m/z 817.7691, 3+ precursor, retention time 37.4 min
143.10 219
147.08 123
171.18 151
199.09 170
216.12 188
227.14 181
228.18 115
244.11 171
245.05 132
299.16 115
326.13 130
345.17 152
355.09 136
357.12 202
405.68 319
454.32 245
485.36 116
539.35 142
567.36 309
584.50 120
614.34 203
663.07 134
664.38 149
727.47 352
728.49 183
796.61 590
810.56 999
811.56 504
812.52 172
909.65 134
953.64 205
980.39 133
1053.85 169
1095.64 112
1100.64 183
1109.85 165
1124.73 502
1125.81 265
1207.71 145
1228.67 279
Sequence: [Carbamyl]-VSDIRLPEM[Oxidation]QVSQVPEVQLPK
How sure: more likely than not
Measured neutral mass: 2450.285 Da
Assignments: y7 (810.56), y7 iso1 (811.56), y10 (1124.73), b6 (727.47), y7^2 (405.68), y5-NH3 (567.36), b10 (1228.67), y10 iso1 (1125.81), b1 (143.10), b8 (953.64), b5 (614.34), b6 iso1 (728.49), b9 (1100.64), y2-NH3 (227.14), y2 (244.11), b3 (345.17), b11^2 (664.38), y8 (909.65), y1 (147.08), y5 (584.50), y4 (485.36), b19-H2O^2 (1095.64)

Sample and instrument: Species: Mus musculus. The sample: strain: C57BL/6J; material: sciatic nerve myelin fraction (pooled nerves); extract: myelin isolated by sucrose gradient ultracentrifugation. Digested with trypsin. Note that the data were acquired on Orbitrap Fusion Lumos with HCD fragmentation. MS2 resolution: low (0.5 m/z tolerance).